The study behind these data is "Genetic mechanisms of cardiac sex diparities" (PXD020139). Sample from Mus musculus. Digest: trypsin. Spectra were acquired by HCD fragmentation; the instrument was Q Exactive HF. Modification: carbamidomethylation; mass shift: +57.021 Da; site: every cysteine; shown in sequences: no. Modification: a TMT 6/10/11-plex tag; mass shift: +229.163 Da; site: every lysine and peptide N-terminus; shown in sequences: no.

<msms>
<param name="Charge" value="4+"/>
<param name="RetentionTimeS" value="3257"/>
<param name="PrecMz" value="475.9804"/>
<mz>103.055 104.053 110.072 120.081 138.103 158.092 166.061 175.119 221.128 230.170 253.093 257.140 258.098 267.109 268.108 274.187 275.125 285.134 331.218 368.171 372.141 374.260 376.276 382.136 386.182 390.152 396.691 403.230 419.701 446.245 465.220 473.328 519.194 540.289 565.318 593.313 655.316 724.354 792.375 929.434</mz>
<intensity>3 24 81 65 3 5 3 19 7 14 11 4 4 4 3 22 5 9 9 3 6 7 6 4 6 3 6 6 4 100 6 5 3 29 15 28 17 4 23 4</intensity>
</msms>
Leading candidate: TDFMTFHHDHEVR - 99%
Formula: C81[13C]4H122N23[15N]O24S; Theoretical neutral mass: 1899.8889 Da; Share of listed intensity explained: 91%; From protein: SUN domain-containing protein 1 (Sun1, Q9D666); Taxon: Mus musculus; Observed mass: 1899.892 Da; Order not shown by the fragments: T5-F6
Ions assigned: 446.245 (b2+), 110.072 (imm. H), 120.081 (imm. F), 540.289 (y4+), 593.313 (b3+), 104.053 (imm. M), 792.375 (y6+), 274.187 (y2+), 175.119 (y1+), 655.316 (y5+), 565.318 (a3+), 230.170 (intact tag), 253.093 (int HD), 285.134 (int FH), 331.218 (b1+), 465.220 (y7++), 396.691 (y6++), 386.182 (int TFH), 403.230 (y3+), 275.125 (int HH), 158.092 (y1-NH3+), 267.109 (int HE), 257.140 (int FH-CO), 724.354 (b4+), 382.136 (int DHE), 929.434 (y7+), 368.171 (int TFH-H2O), 519.194 (int HDHE), 390.152 (int HHD)